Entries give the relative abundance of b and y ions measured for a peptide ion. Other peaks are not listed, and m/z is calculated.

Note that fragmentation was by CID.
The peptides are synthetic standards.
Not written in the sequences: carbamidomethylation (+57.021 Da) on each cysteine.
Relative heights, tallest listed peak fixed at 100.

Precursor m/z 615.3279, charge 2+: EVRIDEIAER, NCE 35
  (175.119, 2%) y1
  (304.162, 1%) y2
  (375.199, 4%) y3
  (385.219, 6%) b3
  (428.232, 2%) b7(2+)
  (463.751, 2%) b8(2+)
  (488.283, 18%) y4
  (498.303, 6%) b4
  (501.272, 4%) y8(2+)
  (528.272, 4%) b9(2+)
  (550.807, 100%) y9(2+)
  (617.325, 2%) y5
  (732.352, 9%) y6
  (742.373, 11%) b6
  (845.436, 10%) y7
  (855.457, 6%) b7
  (926.494, 8%) b8
  (1055.537, 12%) b9

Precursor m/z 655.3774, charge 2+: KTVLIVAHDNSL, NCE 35
  (219.134, 2%) y2
  (230.150, 4%) b2
  (328.654, 2%) y6(2+)
  (329.218, 5%) b3
  (333.177, 2%) y3
  (378.188, 1%) y7(2+)
  (431.779, 2%) b8(2+)
  (434.730, 1%) y8(2+)
  (442.302, 9%) b4
  (448.204, 4%) y4
  (489.293, 8%) b9(2+)
  (491.272, 2%) y9(2+)
  (540.806, 10%) y10(2+)
  (546.314, 36%) b10(2+)
  (555.386, 42%) b5
  (585.263, 27%) y5
  (589.830, 100%) b11(2+)
  (591.330, 9%) y11(2+)
  (725.492, 19%) b7
  (755.368, 51%) y7
  (862.551, 18%) b8
  (868.452, 29%) y8
  (977.578, 14%) b9
  (981.536, 18%) y9
  (1080.605, 19%) y10
  (1091.621, 4%) b10
  (1181.652, 24%) y11

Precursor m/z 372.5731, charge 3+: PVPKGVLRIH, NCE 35
  (156.077, 1%) y1
  (197.128, 8%) b2
  (347.722, 2%) y6(2+)
  (411.769, 2%) y7(2+)
  (460.295, 100%) y8(2+)
  (480.821, 1%) b9(2+)
  (509.830, 4%) y9(2+)
  (538.346, 2%) y4
  (694.436, 5%) y6

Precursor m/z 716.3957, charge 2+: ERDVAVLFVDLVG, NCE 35
  (403.219, 1%) y4
  (500.246, 2%) b4
  (502.287, 3%) y5
  (515.290, 2%) b9(2+)
  (571.283, 4%) b5
  (572.803, 22%) b10(2+)
  (629.346, 100%) b11(2+)
  (649.356, 7%) y6
  (651.874, 2%) y12(2+)
  (670.352, 18%) b6
  (678.880, 73%) b12(2+)
  (762.440, 8%) y7
  (783.436, 13%) b7
  (861.508, 1%) y8
  (930.504, 8%) b8
  (932.545, 1%) y9
  (1029.573, 9%) b9
  (1144.600, 7%) b10
  (1257.684, 13%) b11

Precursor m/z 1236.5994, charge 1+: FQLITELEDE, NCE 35
  (389.218, 4%) b3
  (502.302, 7%) b4
  (505.214, 6%) y4
  (603.350, 8%) b5
  (634.257, 3%) y5
  (732.393, 39%) b6
  (735.304, 36%) y6
  (845.477, 61%) b7
  (848.388, 8%) y7
  (961.472, 22%) y8
  (974.519, 92%) b8
  (1089.531, 100%) y9